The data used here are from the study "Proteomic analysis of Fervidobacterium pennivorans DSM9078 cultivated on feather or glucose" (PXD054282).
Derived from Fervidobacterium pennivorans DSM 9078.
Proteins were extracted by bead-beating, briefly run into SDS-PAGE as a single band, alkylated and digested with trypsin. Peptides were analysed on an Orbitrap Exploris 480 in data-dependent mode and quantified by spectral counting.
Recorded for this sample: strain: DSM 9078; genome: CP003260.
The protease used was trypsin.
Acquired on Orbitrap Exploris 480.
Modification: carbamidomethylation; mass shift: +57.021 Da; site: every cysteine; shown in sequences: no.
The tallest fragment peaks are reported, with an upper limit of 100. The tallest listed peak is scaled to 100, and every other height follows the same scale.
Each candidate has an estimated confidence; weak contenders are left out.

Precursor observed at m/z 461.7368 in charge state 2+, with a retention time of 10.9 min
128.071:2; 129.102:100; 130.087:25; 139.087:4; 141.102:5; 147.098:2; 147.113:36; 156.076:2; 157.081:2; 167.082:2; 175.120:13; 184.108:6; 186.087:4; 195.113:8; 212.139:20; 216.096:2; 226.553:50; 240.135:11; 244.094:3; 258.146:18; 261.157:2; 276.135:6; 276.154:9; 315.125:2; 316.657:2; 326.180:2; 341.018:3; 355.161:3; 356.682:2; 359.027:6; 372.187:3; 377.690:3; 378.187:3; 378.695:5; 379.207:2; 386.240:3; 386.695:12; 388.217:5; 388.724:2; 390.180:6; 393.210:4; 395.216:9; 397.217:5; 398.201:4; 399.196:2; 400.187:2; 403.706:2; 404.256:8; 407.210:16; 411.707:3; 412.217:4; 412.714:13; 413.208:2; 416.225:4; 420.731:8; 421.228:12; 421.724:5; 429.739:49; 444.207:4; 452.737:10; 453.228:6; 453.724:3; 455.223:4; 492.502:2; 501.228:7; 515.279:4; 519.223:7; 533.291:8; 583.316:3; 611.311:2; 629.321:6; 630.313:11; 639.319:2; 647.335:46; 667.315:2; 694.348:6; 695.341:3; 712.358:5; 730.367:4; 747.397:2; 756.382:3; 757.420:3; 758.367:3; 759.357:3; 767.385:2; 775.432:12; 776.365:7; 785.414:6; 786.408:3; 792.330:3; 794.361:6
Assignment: M[+15.9949]KNEKEK
Est. probability: 99%
Mods: oxidation on M1 | Mass error: +0.1 ppm | Bond coverage: 6 of 6 | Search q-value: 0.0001
Peak assignments: {"y1": 147.113, "y2": 276.154, "y3": 404.256, "y4": 533.291, "y5": 647.335, "y6": 775.432, "y6++": 388.217, "b2": 276.135, "b3": 390.180, "b4": 519.223, "b6": 776.365, "y1-H2O": 129.102, "y1-NH3": 130.087, "y2-H2O": 258.146, "y3-H2O": 386.240, "y4-H2O": 515.279, "y5-H2O": 629.321, "y5-NH3": 630.313, "y6-H2O": 757.420, "y6-H2O++": 379.207, "b2-CH4SO": 212.139, "b3-CH4SO": 326.180, "b4-CH4SO": 455.223, "b5-CH4SO": 583.316, "b6-CH4SO": 712.358, "prec-CH4SO++": 429.739, "prec-H2O++": 452.737, "prec-NH3++": 453.228, "KNE internal": 372.187, "NEKE internal": 501.228}